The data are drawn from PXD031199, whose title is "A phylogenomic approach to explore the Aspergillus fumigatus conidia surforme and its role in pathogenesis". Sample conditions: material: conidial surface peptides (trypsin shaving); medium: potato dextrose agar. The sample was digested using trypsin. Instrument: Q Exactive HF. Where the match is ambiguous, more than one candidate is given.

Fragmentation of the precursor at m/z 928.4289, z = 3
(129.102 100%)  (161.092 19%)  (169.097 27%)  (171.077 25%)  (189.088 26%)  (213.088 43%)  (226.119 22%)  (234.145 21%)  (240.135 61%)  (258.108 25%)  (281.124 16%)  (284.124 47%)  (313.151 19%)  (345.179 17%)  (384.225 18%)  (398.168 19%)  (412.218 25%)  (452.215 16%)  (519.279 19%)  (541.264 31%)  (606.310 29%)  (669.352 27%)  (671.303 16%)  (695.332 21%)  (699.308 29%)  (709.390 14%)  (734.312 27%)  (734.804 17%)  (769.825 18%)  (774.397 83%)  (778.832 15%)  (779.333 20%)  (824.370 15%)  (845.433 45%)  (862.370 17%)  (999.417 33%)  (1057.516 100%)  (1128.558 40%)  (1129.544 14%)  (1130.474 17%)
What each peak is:
* 234.15 = y2 +KS
* 519.28 = y5 +GVE
* 606.31 = y6 +S
* 774.40 = y8 +PA
* 845.43 = y9 +A
* 1057.52 = y11 +PD
* 1128.56 = y12 +A
* 189.09 = b2 +ST
* 699.31 = b8
* 862.37 = b9 +Y
* 999.42 = b10 +H
* 1130.47 = b11 +M
* 778.83 = b17(2+)
* 345.18 = y3-18
* 171.08 = b2-18
* 258.11 = b3-18
* 734.31 = b16-18(2+)
* 769.83 = b17-18(2+)
* 161.09 = a2
* 169.10 = internal-AP
* 213.09 = internal-PD
* 240.14 = internal-APA
* 284.12 = internal-APD
* 313.15 = internal-PASG
* 412.22 = internal-PASGV
* 452.22 = internal-PDAPA
* 541.26 = internal-PASGVE
* 779.33 = b17(2+) isotope
Sequence: STSSAAGHYHMGPGGSAVAPDAPASGVEKS
Assignment confidence: probable
PTMs: none
Theoretical neutral mass: 2782.2617 Da
Explained intensity: 75%
Measured neutral mass: 2782.265 Da